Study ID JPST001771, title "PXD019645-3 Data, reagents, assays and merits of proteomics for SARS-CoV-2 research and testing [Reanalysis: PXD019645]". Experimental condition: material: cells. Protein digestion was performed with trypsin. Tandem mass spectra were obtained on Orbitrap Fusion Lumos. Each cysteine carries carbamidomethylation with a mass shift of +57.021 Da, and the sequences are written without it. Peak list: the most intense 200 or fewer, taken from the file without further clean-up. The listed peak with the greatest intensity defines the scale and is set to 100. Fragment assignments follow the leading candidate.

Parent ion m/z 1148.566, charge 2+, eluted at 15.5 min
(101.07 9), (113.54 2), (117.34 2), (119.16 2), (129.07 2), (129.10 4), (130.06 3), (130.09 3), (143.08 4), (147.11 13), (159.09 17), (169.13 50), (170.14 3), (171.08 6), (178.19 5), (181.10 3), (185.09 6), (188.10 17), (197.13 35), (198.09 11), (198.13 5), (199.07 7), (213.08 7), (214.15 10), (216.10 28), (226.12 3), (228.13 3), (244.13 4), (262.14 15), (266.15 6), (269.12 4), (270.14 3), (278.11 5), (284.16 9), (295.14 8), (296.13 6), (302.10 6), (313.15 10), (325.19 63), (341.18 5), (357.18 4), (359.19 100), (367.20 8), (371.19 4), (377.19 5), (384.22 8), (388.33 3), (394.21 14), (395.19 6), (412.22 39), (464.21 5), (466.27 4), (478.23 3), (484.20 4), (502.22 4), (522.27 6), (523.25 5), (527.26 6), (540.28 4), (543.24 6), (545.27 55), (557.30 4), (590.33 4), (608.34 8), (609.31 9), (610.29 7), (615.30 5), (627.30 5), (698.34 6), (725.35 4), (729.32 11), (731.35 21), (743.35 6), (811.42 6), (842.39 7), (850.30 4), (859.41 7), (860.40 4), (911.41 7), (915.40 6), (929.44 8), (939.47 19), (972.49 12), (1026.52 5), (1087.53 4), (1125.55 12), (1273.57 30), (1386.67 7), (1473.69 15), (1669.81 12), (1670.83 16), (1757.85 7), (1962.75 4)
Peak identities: 147.11 y1 +K, 262.14 y2 +D, 359.19 y3 +P, 545.27 y4 +W, 731.35 y5 +W, 859.41 y6 +Q, 972.49 y7 +L, 1087.53 y8 +D, 1273.57 y10 +GE, 1386.67 y11 +L, 1473.69 y12 +S, 1669.81 y14 +PV, 216.10 b2 +NT, 313.15 b3 +P, 412.22 b4 +V, 540.28 b5 +Q, 627.30 b6 +S, 129.10 y1-18, 130.09 y1-17, 244.13 y2-18, 341.18 y3-18, 527.26 y4-18, 842.39 y6-17, 198.09 b2-18, 199.07 b2-17, 295.14 b3-18, 296.13 b3-17, 394.21 b4-18, 395.19 b4-17, 522.27 b5-18, 523.25 b5-17, 609.31 b6-18, 610.29 b6-17, 188.10 a2, 384.22 a4, 169.13 PV-28 internal, 185.09 SP internal, 197.13 PV internal, 213.08 PD internal, 228.13 VQ internal, 266.15 SPV-18 internal, 284.16 SPV internal, 302.10 GED internal, 325.19 PVQ internal, 357.18 DLQ internal, 608.34 PVQSPV internal, 101.07 immonium Q, 159.09 immonium W, 170.14 PV-28 internal iso1, 198.13 PV internal iso1
Proposed sequence: NTPVQSPVSLGEDLQWWPDK
Probability: 99%
Next best: none in contention
Calculated mass: 2295.1172 Da
Matched intensity: 76%
Observed mass: 2295.117 Da
Residues whose order the peaks leave open: N1-T2, P7-V8, G11-E12